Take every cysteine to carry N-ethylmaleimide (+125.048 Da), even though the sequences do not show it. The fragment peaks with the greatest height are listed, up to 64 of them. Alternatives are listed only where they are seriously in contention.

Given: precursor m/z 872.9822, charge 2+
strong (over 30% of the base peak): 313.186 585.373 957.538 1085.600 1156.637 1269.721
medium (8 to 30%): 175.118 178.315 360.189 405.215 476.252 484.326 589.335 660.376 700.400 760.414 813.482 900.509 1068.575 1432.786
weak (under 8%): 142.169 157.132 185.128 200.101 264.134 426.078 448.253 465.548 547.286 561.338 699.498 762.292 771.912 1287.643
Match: LAQYLAQGSLDTPVLR, probability 0.99
Molecular formula: C78H129N21O24
Monoisotopic mass: 1743.9519 Da
Bonds covered: 12 of 15
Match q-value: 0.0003
Observed mass: 1743.950 Da
Annotated peaks:
a2: 157.13
y1: 175.12
b2: 185.13
b3: 313.19
int. QYL: 405.22
a4: 448.25
b4: 476.25
y4: 484.33
a5: 561.34
y5: 585.37
b5: 589.34
b6: 660.38
y6: 700.40
y14-H2O^2: 771.91
y7: 813.48
y8: 900.51
y9: 957.54
y10-NH3: 1068.58
y10: 1085.60
y11: 1156.64
y12: 1269.72
y13: 1432.79

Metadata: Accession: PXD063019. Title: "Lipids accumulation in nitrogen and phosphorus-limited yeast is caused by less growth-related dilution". The study covers Yarrowia lipolytica and Rhodotorula toruloides. Digestion enzyme: trypsin. Fragmentation was carried out by HCD.